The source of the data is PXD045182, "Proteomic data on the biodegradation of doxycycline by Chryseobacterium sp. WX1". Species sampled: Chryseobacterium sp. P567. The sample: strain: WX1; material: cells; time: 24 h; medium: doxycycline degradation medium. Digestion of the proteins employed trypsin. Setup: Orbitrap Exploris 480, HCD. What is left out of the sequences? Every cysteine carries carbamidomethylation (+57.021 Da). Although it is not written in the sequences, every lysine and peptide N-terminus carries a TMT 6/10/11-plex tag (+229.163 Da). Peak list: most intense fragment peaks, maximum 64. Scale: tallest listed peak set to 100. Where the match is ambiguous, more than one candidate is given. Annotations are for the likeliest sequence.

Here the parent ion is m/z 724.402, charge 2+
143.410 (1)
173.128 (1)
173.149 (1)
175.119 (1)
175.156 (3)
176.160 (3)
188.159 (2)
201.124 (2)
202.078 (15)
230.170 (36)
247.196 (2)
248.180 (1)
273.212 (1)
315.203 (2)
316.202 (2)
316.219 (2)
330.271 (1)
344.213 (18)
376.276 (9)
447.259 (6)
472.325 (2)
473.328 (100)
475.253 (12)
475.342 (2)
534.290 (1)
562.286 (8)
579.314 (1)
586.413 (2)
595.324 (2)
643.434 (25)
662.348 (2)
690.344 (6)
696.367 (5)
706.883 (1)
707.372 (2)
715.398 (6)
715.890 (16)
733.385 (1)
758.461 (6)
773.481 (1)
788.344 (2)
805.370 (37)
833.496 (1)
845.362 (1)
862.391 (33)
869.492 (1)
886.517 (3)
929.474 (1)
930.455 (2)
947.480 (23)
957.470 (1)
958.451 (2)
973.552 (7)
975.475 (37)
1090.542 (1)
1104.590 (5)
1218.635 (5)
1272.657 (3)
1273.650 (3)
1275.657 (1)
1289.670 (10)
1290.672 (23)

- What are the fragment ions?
  376.276 is y1 +K, 473.328 is y2 +P, 586.413 is y3 +I, 643.434 is y4 +G, 758.461 is y5 +D, 886.517 is y6 +Q, 973.552 is y7 +S, 1104.590 is y8 +M, 344.213 is b1 +N, 475.253 is b2 +M, 562.286 is b3 +S, 690.344 is b4 +Q, 805.370 is b5 +D, 862.391 is b6 +G, 975.475 is b7 +I, 869.492 is y6-NH3, 788.344 is b5-NH3, 845.362 is b6-NH3, 957.470 is b7-H2O, 958.451 is b7-NH3, 316.219 is a1, 447.259 is a2, 534.290 is a3, 662.348 is a4, 947.480 is a7, 715.398 is precursor-H2O^2, 715.890 is precursor-NH3^2, 230.170 is cleaved tag

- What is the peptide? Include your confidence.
  NMSQDGIPK - 99%

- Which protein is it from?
  Glycosyltransferase (AOB46_09235, A0A0N0IWG4, Chryseobacterium indologenes), residues 128 to 136; number of other genes with the same peptide: 5.

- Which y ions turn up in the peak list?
  y1, y2, y3, y4, y5, y6, y7 and y8.